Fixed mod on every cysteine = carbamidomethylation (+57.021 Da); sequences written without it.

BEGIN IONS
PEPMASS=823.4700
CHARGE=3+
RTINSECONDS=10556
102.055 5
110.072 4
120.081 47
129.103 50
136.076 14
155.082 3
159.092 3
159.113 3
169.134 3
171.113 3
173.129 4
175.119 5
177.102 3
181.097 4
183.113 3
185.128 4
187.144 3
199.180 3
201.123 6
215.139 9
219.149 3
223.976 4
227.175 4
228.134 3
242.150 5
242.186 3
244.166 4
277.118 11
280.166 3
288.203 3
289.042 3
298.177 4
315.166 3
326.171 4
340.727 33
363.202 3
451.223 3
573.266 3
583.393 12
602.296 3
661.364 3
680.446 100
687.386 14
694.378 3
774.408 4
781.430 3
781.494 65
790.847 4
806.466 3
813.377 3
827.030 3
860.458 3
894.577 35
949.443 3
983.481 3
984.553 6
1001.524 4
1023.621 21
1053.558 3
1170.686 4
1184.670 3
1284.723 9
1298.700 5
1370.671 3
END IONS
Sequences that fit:
  LKMSVQPTVSLGGFEITPPVVLR - 0.99
Chemical formula: C113H190N28O31S
Monoisotopic mass: 2467.3873 Da
Bond coverage: 13 of 22
Protein match: Nucleophosmin (NPM1, P06748)
Residues: 79-101
Order taken from the database: L1-K2, M3-V5, P7-V9, S10-L11, P19-V21
Identified fragments: 680.446 (y6), 781.494 (y7), 120.081 (immonium F), 894.577 (y8), 340.727 (y6(2+)), 1023.621 (y9), 687.386 (b6), 583.393 (y5), 277.118 (internal FE), 215.139 (internal IT), 1284.723 (y12), 984.553 (b9), 201.123 (internal TV), 175.119 (y1), 102.055 (immonium E), 173.129 (internal TV-28), 298.177 (internal PTV), 1170.686 (y10), 242.186 (b2), 183.113 (internal TV-18), 288.203 (y2), 280.166 (b5(2+)), 187.144 (internal IT-28), 1184.670 (b11), 228.134 (internal VQ), 171.113 (internal LG), 315.166 (internal SVQ)

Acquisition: The sample was obtained from Homo sapiens. Sample details: strain: K562; material: nuclear fraction; extract: total protein; method: nanoLC-MS/MS Q Exactive Plus, data-dependent. Fragmentation was carried out by HCD.